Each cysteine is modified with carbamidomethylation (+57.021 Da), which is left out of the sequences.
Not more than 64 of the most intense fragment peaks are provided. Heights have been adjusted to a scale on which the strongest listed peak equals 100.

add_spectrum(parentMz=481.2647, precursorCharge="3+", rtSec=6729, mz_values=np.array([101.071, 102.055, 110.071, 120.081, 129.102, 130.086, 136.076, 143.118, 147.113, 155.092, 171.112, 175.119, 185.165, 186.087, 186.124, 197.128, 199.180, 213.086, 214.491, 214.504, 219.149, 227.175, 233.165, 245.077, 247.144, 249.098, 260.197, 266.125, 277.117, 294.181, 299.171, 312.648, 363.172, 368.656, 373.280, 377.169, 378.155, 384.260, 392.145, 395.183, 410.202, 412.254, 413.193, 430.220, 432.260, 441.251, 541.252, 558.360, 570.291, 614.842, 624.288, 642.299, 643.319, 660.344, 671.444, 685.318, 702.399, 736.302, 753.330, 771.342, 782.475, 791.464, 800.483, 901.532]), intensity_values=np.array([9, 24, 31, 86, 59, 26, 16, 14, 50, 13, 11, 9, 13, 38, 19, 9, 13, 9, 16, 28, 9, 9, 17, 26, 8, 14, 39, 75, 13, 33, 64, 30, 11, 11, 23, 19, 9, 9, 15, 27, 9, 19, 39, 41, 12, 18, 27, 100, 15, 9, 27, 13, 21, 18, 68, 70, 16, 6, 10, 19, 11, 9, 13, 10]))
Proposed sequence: HQFQTEIGQLLK
P(correct): 99%
Chemical formula: C65H104N18O19
Calculated mass: 1440.7725 Da
Precursor mass error: -0.2 ppm
Bond coverage: 9 of 11
Order not shown by the fragments: H1-Q2, G8-Q9
Identified fragments: 147.113 = y1 | 260.197 = y2 | 373.280 = y3 | 558.360 = y5 | 671.444 = y6 | 800.483 = y7 | 901.532 = y8 | 266.125 = b2 | 413.193 = b3 | 541.252 = b4 | 642.299 = b5 | 771.342 = b6 | 129.102 = y1-H2O | 130.086 = y1-NH3 | 782.475 = y7-H2O | 249.098 = b2-NH3 | 395.183 = b3-H2O | 624.288 = b5-H2O | 312.648 = b5-H2O 2+ | 753.330 = b6-H2O | 377.169 = b6-H2O 2+ | 143.118 = internal IG-CO | 171.112 = internal IG | 186.087 = internal GQ | 199.180 = internal LL-CO | 227.175 = internal LL | 299.171 = internal IGQ | 412.254 = internal IGQL | 101.071 = imm. Q | 102.055 = imm. E | 110.071 = imm. H | 120.081 = imm. F

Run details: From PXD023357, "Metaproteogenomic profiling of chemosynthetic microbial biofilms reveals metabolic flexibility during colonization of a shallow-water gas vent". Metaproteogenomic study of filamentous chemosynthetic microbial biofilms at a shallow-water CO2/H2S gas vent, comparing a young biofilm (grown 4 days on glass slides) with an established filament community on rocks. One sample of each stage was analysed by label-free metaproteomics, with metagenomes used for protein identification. Recorded for this sample: organism: microbial mat metagenome (Epsilon- and Gammaproteobacteria); material: filamentous microbial biofilm; setting: shallow-water marine gas vent, about 3 m depth; extract: total protein, Laemmli buffer and urea, in-gel trypsin digest; method: label-free nanoLC-MS/MS, C18, Q Exactive HF, data-dependent acquisition. Protein digestion was performed with trypsin.